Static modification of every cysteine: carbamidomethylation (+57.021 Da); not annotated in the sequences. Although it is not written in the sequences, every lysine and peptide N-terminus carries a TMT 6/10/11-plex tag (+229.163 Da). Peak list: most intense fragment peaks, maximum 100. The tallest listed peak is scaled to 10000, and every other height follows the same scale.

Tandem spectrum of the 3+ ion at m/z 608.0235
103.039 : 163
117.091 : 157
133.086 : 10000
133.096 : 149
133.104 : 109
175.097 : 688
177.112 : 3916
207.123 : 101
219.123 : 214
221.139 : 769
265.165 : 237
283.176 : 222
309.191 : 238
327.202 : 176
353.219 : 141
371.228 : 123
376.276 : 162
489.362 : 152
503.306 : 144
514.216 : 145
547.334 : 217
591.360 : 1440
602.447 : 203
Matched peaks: 376.276 (y1 +K)
Assignment: RLFSAETVGAAGGK (low)

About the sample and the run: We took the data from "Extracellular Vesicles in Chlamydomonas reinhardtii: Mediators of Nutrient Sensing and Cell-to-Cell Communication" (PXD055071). The sample derives from Chlamydomonas reinhardtii. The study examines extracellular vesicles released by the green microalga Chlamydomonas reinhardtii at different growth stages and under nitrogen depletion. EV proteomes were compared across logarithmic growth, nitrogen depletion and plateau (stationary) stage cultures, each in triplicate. Sample conditions: material: extracellular vesicles from culture medium. Digestion was done with trypsin. Instrument and fragmentation method: Orbitrap Fusion, HCD.